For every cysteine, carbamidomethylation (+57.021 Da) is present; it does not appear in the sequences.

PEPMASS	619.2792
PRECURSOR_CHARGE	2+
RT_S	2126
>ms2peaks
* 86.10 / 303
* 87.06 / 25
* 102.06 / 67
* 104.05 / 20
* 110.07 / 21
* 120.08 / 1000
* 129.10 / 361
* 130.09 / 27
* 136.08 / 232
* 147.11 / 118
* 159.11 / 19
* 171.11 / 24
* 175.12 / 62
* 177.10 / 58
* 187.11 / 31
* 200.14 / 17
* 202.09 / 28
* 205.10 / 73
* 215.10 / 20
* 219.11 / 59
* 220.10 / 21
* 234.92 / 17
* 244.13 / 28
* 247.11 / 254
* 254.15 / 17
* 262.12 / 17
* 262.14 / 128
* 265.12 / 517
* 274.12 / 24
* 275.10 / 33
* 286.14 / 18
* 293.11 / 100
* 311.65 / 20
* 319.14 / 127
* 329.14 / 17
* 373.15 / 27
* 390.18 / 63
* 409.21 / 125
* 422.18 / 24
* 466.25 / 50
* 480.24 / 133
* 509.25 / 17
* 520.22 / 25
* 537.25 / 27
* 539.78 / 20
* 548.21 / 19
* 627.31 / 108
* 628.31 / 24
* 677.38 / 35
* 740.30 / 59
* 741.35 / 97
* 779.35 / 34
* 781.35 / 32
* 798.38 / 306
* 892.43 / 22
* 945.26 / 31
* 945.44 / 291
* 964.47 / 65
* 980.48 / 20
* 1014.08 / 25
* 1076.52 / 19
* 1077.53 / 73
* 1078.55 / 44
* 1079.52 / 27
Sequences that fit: {"EYFGNFAFDK": "99%"}
Modified residues: none; Formula: C60H76N12O17; Error: -1.0 ppm; Intensity explained: 73%; Bonds covered: 8 of 9; Protein: Poly(A) RNA polymerase, mitochondrial (MTPAP, Q9NVV4); Location: 446-455; Order not shown by the fragments: E1-Y2
Fragment matches: 147.11 [y(1)+], 262.14 [y(2)+], 409.21 [y(3)+], 480.24 [y(4)+], 627.31 [y(5)+], 741.35 [y(6)+], 798.38 [y(7)+], 945.44 [y(8)+], 293.11 [b(2)+], 129.10 [y(1)-H2O+], 130.09 [y(1)-NH3+], 244.13 [y(2)-H2O+], 781.35 [y(7)-NH3+], 275.10 [b(2)-H2O+], 422.18 [b(3)-H2O+], 740.30 [b(6)-H2O+], 102.06 [a(1)+], 265.12 [a(2)+], 177.10 [int(FG-CO)], 205.10 [int(FG)], 219.11 [int(FA)], 262.12 [int(NF)], 319.14 [int(FGN)], 390.18 [int(GNFA)], 87.06 [immonium N], 120.08 [immonium F], 136.08 [immonium Y]

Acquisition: Sample species: Homo sapiens. Recorded for this sample: run type: fraction series; strain: Hep3B; material: cells; health: hepatocellular carcinoma; method: Q Exactive, data-dependent LC-MS/MS; fraction: fraction 6. Fragmentation: HCD.